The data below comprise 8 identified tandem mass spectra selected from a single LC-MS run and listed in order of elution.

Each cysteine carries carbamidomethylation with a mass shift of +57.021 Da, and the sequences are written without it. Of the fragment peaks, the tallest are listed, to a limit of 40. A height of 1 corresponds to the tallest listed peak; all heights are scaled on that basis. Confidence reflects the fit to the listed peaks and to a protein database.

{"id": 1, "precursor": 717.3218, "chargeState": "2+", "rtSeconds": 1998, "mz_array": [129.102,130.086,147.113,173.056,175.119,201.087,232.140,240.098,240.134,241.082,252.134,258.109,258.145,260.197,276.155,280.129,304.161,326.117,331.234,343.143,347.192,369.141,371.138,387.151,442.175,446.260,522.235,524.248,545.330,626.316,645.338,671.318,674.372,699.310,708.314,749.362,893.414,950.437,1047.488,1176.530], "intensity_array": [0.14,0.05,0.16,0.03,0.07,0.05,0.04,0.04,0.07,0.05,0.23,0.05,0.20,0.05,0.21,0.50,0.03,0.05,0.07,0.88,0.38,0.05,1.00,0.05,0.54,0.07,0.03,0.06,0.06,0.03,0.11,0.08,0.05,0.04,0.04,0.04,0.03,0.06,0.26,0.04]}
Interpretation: QEEPGGSGAVMSER (confidence 99%)
PTMs: none
Precursor mass error: +2.6 ppm
From protein: C-Jun-amino-terminal kinase-interacting protein 4 (SPAG9, O60271)
Observed mass: 1432.629 Da
Residues whose order the peaks leave open: Q1-E2, G6-S7, G8-V10, M11-S12
Peak labels:
ion	m/z
y11	1047.488
y1	175.119
y11++	524.248
y10	950.437
b2	258.109
b3-H2O	369.141
b3	387.151
b2-NH3	241.082
y12	1176.530
b2-H2O	240.098
precursor-H2O++	708.314
y7	749.362
y9	893.414
y4	522.235
y2	304.161

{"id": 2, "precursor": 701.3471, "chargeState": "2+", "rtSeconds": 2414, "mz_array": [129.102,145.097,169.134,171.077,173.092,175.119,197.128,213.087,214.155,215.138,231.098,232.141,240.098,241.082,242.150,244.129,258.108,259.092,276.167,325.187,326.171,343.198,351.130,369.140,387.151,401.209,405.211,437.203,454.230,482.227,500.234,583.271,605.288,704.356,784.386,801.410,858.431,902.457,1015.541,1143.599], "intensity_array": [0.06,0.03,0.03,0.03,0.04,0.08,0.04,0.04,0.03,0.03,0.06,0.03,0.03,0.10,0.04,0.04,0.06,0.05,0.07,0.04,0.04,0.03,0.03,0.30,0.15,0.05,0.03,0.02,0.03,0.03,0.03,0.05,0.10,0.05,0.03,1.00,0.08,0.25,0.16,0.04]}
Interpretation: EEQLTPVAEETR (confidence 99%)
PTMs: none
Precursor mass error: +0.9 ppm
From protein: Apolipoprotein E (APOE, P02649)
Observed mass: 1400.680 Da
Residues whose order the peaks leave open: A8-E9
Peak labels:
ion	m/z
y7	801.410
b3-H2O	369.140
y8	902.457
y9	1015.541
b3	387.151
b2-H2O	241.082
y5	605.288
y1	175.119
y2	276.167
internal-EQ	258.108
a2	231.098
b5-H2O	583.271
y7++	401.209
y6	704.356
b2	259.092
y10	1143.599
internal-QL	242.150
internal-QLT-H2O	325.187
internal-PV	197.128
y3	405.211
internal-PV-CO	169.134
b4	500.234
internal-QLT	343.198
internal-EQ-H2O	240.098
internal-LT	215.138
y7-NH3	784.386
b4-H2O	482.227
internal-QL-CO	214.155

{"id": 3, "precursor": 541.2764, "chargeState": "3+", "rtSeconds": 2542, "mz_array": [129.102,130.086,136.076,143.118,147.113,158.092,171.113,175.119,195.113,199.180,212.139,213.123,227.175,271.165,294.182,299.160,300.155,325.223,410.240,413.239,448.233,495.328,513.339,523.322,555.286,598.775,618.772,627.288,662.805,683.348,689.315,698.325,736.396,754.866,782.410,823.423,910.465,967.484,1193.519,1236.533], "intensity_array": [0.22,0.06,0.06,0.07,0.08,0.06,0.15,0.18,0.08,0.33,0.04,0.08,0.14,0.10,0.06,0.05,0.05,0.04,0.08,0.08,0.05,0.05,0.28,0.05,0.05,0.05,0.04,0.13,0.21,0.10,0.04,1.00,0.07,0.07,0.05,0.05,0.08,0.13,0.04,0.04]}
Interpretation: (+43.01)-PSSARLGSSSNLQFK (confidence 90%) or LIAAGGYNREECLR (confidence 5%)
Another sequence also explains some of the peaks.
PTMs: carbamylation on the N-terminus
Precursor mass error: -9.0 ppm
From protein: Disks large homolog 5 (DLG5, Q8TDM6)
Observed mass: 1620.807 Da
Residues whose order the peaks leave open: P1-L6, S10-Q13
Peak labels under the best match:
ion	m/z
y1-H2O	129.102
y9	967.484
y8	910.465
y1	147.113
y6	736.396
y2	294.182
y1-NH3	130.086
y7	823.423

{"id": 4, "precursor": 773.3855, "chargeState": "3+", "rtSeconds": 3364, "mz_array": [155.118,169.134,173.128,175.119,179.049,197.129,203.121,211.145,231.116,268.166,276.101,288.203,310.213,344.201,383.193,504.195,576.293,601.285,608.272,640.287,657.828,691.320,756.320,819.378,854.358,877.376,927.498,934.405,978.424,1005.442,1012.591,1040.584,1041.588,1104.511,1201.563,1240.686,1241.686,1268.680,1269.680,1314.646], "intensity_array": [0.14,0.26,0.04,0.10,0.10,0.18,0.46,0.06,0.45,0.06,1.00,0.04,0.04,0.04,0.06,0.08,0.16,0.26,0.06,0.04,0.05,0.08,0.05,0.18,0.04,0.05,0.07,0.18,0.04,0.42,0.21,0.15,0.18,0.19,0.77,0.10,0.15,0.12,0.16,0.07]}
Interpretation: TDHLKYVM(+15.99)LPVADQDQCIR (confidence 99%)
PTMs: oxidation on M8
Precursor mass error: +6.5 ppm
From protein: Haptoglobin (HP, P00738)
Observed mass: 2317.135 Da
Residues whose order the peaks leave open: T1-M8, Q16-C17
Peak labels:
ion	m/z
y10	1201.563
y8	1005.442
y10++	601.285
y9	1104.511
y6	819.378
y7	934.405
y4	576.293
y1	175.119
y5	691.320
y11	1314.646
internal-PVA	268.166
internal-PVAD	383.193
y11++	657.828
y2	288.203
internal-LPV	310.213

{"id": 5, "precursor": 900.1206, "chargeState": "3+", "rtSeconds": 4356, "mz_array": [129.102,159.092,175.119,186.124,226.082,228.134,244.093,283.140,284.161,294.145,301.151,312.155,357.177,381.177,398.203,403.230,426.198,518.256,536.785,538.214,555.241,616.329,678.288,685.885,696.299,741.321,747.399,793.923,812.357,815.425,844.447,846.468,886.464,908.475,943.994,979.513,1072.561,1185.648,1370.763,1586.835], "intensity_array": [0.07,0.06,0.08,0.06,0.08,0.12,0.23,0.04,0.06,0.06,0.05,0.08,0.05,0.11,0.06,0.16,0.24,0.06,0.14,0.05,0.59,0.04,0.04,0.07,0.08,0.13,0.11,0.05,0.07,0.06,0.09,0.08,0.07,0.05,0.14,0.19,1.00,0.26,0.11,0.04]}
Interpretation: (-17.03)-QSINEWAAQTTDGKLPEVTKDVER (confidence 99%)
PTMs: cyclisation to pyroglutamate on the N-terminus
Precursor mass error: +5.7 ppm
From protein: Serpin H1 (SERPINH1, P50454)
Observed mass: 2697.340 Da
Residues whose order the peaks leave open: Q1-I3, T11-D12, G13-K14, P16-E17, T19-K20, V22-E23
Peak labels:
ion	m/z
y9	1072.561
b5	555.241
y10	1185.648
b4	426.198
internal-NE	244.093
y18++	979.513
y3	403.230
y9++	536.785
y17++	943.994
b6	741.321
internal-IN	228.134
y12	1370.763
y6	747.399
y15++	844.447
y1	175.119
y7	846.468
b3	312.155
internal-NE-H2O	226.082
y12++	685.885
b7	812.357
a4	398.203
internal-GK	186.124
imm W	159.092
b3-H2O	294.145
y4	518.256
a3	284.161
y16++	908.475
b5-NH3	538.214
internal-AQT	301.151
y14++	793.923
internal-INE	357.177
internal-AQT-H2O	283.140
y14	1586.835

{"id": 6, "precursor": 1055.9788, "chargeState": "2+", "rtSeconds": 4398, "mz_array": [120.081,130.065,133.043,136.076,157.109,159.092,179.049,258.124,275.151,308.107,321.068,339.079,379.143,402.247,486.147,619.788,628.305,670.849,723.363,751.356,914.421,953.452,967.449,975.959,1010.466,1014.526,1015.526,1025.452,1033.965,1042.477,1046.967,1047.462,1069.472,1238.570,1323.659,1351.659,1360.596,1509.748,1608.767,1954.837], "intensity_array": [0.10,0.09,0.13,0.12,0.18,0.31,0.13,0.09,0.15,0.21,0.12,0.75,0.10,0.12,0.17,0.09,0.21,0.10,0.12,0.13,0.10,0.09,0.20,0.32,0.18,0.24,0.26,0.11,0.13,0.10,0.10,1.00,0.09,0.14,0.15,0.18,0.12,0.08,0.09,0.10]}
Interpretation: RYGTCIYQGRLWAFCC (confidence 99%)
PTMs: only the fixed ones
Precursor mass error: +4.5 ppm
Observed mass: 2109.943 Da
Residues whose order the peaks leave open: Y2-I6, G9-R10, L11-A13
Peak labels:
ion	m/z
precursor-NH3++	1047.462
y2	339.079
imm W	159.092
internal-FC	308.107
b10++	628.305
b11-NH3	1351.659
y3	486.147
b10-NH3	1238.570
b6	751.356
imm C(cam)	133.043
y1	179.049
a6	723.363
y2-H2O	321.068
y10	1360.596
imm Y	136.076
b8-NH3	1025.452
internal-AFC	379.143
b7	914.421
b8	1042.477
y15	1954.837
imm F	120.081
precursor-H2O++	1046.967
internal-WA	258.124
b13-NH3	1608.767
y8	1069.472
b10-NH3++	619.788

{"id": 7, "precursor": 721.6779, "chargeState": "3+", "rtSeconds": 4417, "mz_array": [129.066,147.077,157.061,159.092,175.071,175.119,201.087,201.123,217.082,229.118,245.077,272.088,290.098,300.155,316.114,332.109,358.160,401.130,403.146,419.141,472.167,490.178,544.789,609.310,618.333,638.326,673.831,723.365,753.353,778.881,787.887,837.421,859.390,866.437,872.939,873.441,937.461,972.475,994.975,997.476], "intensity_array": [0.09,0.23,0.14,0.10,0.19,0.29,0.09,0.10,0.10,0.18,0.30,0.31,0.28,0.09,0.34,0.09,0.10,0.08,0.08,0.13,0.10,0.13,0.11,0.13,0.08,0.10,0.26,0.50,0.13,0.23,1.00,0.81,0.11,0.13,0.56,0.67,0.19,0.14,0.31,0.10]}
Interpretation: SSDEAVEVEEVIEESRAER (confidence 99%)
PTMs: none
Precursor mass error: +6.6 ppm
From protein: Caveolae-associated protein 1 (CAVIN1, Q6NZI2)
Observed mass: 2162.012 Da
Residues whose order the peaks leave open: V11-E14, S15-E18
Peak labels:
ion	m/z
y13++	787.887
y14++	837.421
y15++ isotope	873.441
y15++	872.939
y12++	723.365
internal-DEA	316.114
y17++	994.975
b3-H2O	272.088
internal-DE	245.077
y1	175.119
b3	290.098
y11++	673.831
a2	147.077
y13-H2O++	778.881
b2	175.071
y16++	937.461
internal-VE	229.118
y8-NH3	972.475
b2-H2O	157.061
y10++	609.310
b4	419.141
b5	490.178
y7-NH3	859.390
y9++	544.789
internal-ES	217.082
internal-EVE	358.160
b5-H2O	472.167
internal-VE-CO	201.123
internal-SDE	332.109
internal-EA	201.087
internal-EAV	300.155
internal-SDEA	403.146
y5	618.333
b4-H2O	401.130

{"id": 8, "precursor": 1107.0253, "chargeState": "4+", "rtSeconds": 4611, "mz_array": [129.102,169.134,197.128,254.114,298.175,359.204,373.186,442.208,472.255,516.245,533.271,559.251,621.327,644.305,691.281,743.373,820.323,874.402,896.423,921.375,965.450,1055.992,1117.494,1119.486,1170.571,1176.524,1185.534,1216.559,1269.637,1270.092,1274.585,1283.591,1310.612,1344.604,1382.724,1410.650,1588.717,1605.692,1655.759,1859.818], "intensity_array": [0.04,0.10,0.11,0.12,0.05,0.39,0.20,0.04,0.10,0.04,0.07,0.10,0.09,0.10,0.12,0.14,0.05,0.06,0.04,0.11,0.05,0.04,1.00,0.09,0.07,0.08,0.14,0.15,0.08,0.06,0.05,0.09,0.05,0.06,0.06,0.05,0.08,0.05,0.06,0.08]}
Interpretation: KVEYTPYEEGLHSVDVTYDGSPVPSSPFQVPVTEGCDPSR (confidence 90%)
PTMs: only the fixed ones
Precursor mass error: +6.6 ppm
From protein: Filamin-A (FLNA, P21333)
Observed mass: 4424.072 Da
Residues whose order the peaks leave open: K1-T5, P6-D15, V16-Y18, D19-S21, P22-V23, P24-S26, P27-F28, P31-V32, G35-D37, P38-R40
Peak labels:
ion	m/z
y10	1117.494
y3	359.204
internal-PFQ	373.186
y11	1216.559
b21++	1185.534
y6	691.281
y8	921.375
internal-PV	197.128
y10++	559.251
internal-PSSPFQ	644.305
internal-PV-CO	169.134
internal-PFQV	472.255
b5	621.327
b23++	1283.591
b21-H2O++	1176.524
y14	1588.717
y12	1344.604
b15++	874.402
b26-NH3++	1410.650
y7	820.323
b17-H2O++	965.450
b23-H2O++	1274.585
internal-PVT	298.175
b18++	1055.992
internal-PSSPF	516.245

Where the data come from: Derived from Homo sapiens. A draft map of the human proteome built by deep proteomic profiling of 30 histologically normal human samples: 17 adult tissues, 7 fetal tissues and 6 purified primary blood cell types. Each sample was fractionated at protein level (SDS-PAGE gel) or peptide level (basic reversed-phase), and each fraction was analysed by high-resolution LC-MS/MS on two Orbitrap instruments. The sample: clinical group: histologically normal; time: adult; material: gallbladder; extract: basic reversed-phase peptide fractionation; method: basic reversed-phase fractionation, LTQ Orbitrap Elite; fraction: 10. The fragments were produced by HCD.